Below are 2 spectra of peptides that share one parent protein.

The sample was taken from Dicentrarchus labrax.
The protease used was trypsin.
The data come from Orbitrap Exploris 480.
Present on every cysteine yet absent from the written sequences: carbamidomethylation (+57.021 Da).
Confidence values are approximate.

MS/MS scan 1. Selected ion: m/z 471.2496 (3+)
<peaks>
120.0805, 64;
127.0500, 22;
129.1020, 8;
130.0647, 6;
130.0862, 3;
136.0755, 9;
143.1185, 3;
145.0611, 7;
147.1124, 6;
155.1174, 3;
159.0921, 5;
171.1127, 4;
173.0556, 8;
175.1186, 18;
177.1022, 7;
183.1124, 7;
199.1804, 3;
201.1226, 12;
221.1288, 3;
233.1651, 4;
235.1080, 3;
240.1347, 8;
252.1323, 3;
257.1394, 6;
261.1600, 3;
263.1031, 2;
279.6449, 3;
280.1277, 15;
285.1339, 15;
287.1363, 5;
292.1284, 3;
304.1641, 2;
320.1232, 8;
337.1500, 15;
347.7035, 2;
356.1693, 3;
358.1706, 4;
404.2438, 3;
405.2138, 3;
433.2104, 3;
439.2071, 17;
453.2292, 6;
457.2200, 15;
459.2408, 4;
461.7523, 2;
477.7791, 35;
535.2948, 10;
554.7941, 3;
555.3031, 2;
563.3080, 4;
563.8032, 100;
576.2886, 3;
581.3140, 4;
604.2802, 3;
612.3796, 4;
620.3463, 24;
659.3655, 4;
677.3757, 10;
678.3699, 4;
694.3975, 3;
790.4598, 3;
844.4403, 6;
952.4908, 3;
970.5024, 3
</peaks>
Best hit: GDIGN[Deamidated]FLLSYRR
Conf.: 99%
Peak assignments:
<peaks>
120.0805, 64 <Imm-F>;
127.0500, 22 <unassigned>;
129.1020, 8 <unassigned>;
130.0647, 6 <unassigned>;
130.0862, 3 <unassigned>;
136.0755, 9 <Imm-Y>;
143.1185, 3 <int(IG-CO)>;
145.0611, 7 <a2>;
147.1124, 6 <unassigned>;
155.1174, 3 <unassigned>;
159.0921, 5 <unassigned>;
171.1127, 4 <int(IG)>;
173.0556, 8 <b2>;
175.1186, 18 <y1>;
177.1022, 7 <unassigned>;
183.1124, 7 <int(LS-H2O)>;
199.1804, 3 <unassigned>;
201.1226, 12 <int(LS)>;
221.1288, 3 <unassigned>;
233.1651, 4 <int(FL-CO)>;
235.1080, 3 <int(N[Deamidated]F-CO)>;
240.1347, 8 <unassigned>;
252.1323, 3 <unassigned>;
257.1394, 6 <unassigned>;
261.1600, 3 <int(FL)>;
263.1031, 2 <int(N[Deamidated]F)>;
279.6449, 3 <unassigned>;
280.1277, 15 <unassigned>;
285.1339, 15 <unassigned>;
287.1363, 5 <unassigned>;
292.1284, 3 <unassigned>;
304.1641, 2 <unassigned>;
320.1232, 8 <int(GN[Deamidated]F)>;
337.1500, 15 <unassigned>;
347.7035, 2 <y5++>;
356.1693, 3 <unassigned>;
358.1706, 4 <unassigned>;
404.2438, 3 <y6++>;
405.2138, 3 <unassigned>;
433.2104, 3 <int(IGN[Deamidated]F)>;
439.2071, 17 <unassigned>;
453.2292, 6 <unassigned>;
457.2200, 15 <unassigned>;
459.2408, 4 <unassigned>;
461.7523, 2 <unassigned>;
477.7791, 35 <y7++>;
535.2948, 10 <y8++>;
554.7941, 3 <y9-H2O++>;
555.3031, 2 <unassigned>;
563.3080, 4 <y4-H2O>;
563.8032, 100 <y9++>;
576.2886, 3 <unassigned>;
581.3140, 4 <y4>;
604.2802, 3 <unassigned>;
612.3796, 4 <unassigned>;
620.3463, 24 <y10++>;
659.3655, 4 <unassigned>;
677.3757, 10 <y5-NH3>;
678.3699, 4 <unassigned>;
694.3975, 3 <y5>;
790.4598, 3 <y6-NH3>;
844.4403, 6 <unassigned>;
952.4908, 3 <unassigned>;
970.5024, 3 <unassigned>
</peaks>

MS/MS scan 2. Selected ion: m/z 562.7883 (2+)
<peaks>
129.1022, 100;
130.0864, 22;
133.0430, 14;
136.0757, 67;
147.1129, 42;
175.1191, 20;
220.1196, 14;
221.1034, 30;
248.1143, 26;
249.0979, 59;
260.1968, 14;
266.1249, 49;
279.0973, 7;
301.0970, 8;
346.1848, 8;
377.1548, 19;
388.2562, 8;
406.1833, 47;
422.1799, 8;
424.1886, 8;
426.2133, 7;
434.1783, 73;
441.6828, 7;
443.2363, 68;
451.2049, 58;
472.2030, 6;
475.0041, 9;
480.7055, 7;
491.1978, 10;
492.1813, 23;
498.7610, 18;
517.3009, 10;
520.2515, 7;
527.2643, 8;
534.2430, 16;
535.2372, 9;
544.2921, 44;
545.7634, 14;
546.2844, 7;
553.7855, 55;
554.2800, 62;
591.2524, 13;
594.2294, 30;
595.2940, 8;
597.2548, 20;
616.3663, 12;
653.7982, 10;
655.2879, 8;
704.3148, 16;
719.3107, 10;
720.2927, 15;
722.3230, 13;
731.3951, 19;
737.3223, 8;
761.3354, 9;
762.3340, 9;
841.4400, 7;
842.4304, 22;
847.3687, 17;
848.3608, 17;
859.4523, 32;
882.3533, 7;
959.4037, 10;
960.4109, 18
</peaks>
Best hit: QHQDVEQLK
Conf.: 99%
Peak assignments:
<peaks>
129.1022, 100 <y1-H2O>;
130.0864, 22 <y1-NH3>;
133.0430, 14 <unassigned>;
136.0757, 67 <unassigned>;
147.1129, 42 <y1>;
175.1191, 20 <unassigned>;
220.1196, 14 <unassigned>;
221.1034, 30 <unassigned>;
248.1143, 26 <b2-H2O>;
249.0979, 59 <b2-NH3>;
260.1968, 14 <y2>;
266.1249, 49 <b2>;
279.0973, 7 <unassigned>;
301.0970, 8 <unassigned>;
346.1848, 8 <unassigned>;
377.1548, 19 <b3-NH3>;
388.2562, 8 <y3>;
406.1833, 47 <unassigned>;
422.1799, 8 <unassigned>;
424.1886, 8 <b7-H2O++>;
426.2133, 7 <unassigned>;
434.1783, 73 <unassigned>;
441.6828, 7 <unassigned>;
443.2363, 68 <unassigned>;
451.2049, 58 <unassigned>;
472.2030, 6 <int(QDVE)>;
475.0041, 9 <unassigned>;
480.7055, 7 <unassigned>;
491.1978, 10 <b4-H2O>;
492.1813, 23 <b4-NH3>;
498.7610, 18 <y8++>;
517.3009, 10 <y4>;
520.2515, 7 <unassigned>;
527.2643, 8 <unassigned>;
534.2430, 16 <unassigned>;
535.2372, 9 <unassigned>;
544.2921, 44 <unassigned>;
545.7634, 14 <unassigned>;
546.2844, 7 <unassigned>;
553.7855, 55 <p-H2O++>;
554.2800, 62 <p-NH3++>;
591.2524, 13 <b5-NH3>;
594.2294, 30 <unassigned>;
595.2940, 8 <unassigned>;
597.2548, 20 <unassigned>;
616.3663, 12 <y5>;
653.7982, 10 <unassigned>;
655.2879, 8 <unassigned>;
704.3148, 16 <unassigned>;
719.3107, 10 <b6-H2O>;
720.2927, 15 <b6-NH3>;
722.3230, 13 <unassigned>;
731.3951, 19 <y6>;
737.3223, 8 <b6>;
761.3354, 9 <unassigned>;
762.3340, 9 <unassigned>;
841.4400, 7 <y7-H2O>;
842.4304, 22 <y7-NH3>;
847.3687, 17 <b7-H2O>;
848.3608, 17 <b7-NH3>;
859.4523, 32 <y7>;
882.3533, 7 <unassigned>;
959.4037, 10 <unassigned>;
960.4109, 18 <unassigned>
</peaks>

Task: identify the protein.
Saxitoxin and tetrodotoxin-binding protein 1 (A0A8C4IPC3).

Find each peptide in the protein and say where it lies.
GDIGNFLLSYRR (142-153), QHQDVEQLK (156-164).

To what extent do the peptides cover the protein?
10% of the protein: 21 of 212 residues.